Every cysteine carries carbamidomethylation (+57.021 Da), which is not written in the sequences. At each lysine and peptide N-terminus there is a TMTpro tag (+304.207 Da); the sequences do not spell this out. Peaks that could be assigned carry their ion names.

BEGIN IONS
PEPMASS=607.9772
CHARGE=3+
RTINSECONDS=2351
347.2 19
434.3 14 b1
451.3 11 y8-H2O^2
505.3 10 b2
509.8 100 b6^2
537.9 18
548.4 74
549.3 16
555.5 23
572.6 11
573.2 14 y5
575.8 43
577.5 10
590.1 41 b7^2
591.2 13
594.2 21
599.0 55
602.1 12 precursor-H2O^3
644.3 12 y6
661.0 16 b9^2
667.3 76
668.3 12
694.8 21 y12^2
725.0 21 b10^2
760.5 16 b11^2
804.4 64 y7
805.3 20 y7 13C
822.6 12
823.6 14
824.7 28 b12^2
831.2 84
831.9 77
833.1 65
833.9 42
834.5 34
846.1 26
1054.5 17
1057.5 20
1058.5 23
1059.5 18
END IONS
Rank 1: EALREDCAAQAQR
Match probability: 0.99
Runners-up: none in contention
Elemental formula: C67[13C]7H125N23[15N]2O26S | Calculated monoisotopic mass: 1820.9124 Da | Error: -1.4 ppm | Intensity explained: 33% | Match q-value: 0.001 | Source protein: Leucine zipper putative tumor suppressor 2 (LZTS2, Q9BRK4) | Residues: 370-382 | Protein's organism: Homo sapiens | Precursor neutral mass: 1820.910 Da | Order taken from the database: L3-D6

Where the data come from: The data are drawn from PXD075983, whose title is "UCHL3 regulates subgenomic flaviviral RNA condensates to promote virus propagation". Sample organism: Homo sapiens. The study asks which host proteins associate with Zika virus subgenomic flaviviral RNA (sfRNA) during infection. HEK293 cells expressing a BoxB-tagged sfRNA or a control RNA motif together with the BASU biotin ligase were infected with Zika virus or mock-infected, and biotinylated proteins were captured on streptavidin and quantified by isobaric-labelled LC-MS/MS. The sample: strain: HEK293; material: streptavidin pulldown of cell lysate; extract: biotinylated proteins (BASU proximity labelling, streptavidin enrichment); mixed conditions: ZIKV sfRNA-BoxB or control RNA motif, Zika virus or mock infection. The digestion used trypsin. Note that the data were acquired on Q Exactive HF with CID fragmentation. MS2 resolution: low (0.5 m/z tolerance).